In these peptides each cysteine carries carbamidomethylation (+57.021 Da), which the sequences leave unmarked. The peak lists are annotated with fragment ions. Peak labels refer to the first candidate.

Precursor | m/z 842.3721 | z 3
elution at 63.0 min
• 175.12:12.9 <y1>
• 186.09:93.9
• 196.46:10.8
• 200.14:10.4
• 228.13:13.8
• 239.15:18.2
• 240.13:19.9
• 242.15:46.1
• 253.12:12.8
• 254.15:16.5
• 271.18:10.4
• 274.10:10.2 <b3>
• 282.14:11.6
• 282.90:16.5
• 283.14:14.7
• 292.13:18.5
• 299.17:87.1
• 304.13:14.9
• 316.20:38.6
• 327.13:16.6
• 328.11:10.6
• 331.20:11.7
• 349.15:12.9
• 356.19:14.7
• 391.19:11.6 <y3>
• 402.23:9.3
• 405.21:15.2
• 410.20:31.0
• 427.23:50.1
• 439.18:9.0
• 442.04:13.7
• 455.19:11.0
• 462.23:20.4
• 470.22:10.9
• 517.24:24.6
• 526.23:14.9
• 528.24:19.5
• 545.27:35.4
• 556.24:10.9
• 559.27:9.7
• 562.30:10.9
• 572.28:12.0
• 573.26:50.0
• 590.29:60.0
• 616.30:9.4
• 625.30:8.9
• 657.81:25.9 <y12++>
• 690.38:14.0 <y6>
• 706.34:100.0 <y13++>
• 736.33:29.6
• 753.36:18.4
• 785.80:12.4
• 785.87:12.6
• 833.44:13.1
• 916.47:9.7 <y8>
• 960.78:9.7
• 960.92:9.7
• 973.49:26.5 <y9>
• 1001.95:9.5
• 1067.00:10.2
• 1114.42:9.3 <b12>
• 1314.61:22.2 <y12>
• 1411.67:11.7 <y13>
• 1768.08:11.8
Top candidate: SADPDDGPGQSSPPEDGPETVVSER
Confidence: highly likely
Also possible: none in contention
Formula: C102H157N29O46 | Monoisotopic mass: 2524.0837 Da | Share of listed intensity explained: 19% | Bond coverage: 8 of 24 | Taxon: Sparus aurata | Precursor neutral mass: 2524.094 Da

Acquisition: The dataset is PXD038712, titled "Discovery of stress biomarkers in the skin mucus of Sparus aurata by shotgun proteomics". The biological material was derived from Sparus aurata. Conditions of this sample: material: skin mucus; treatment: hypoxia. Digestion protease: trypsin. The mass spectrometer used for acquisition was Q Exactive.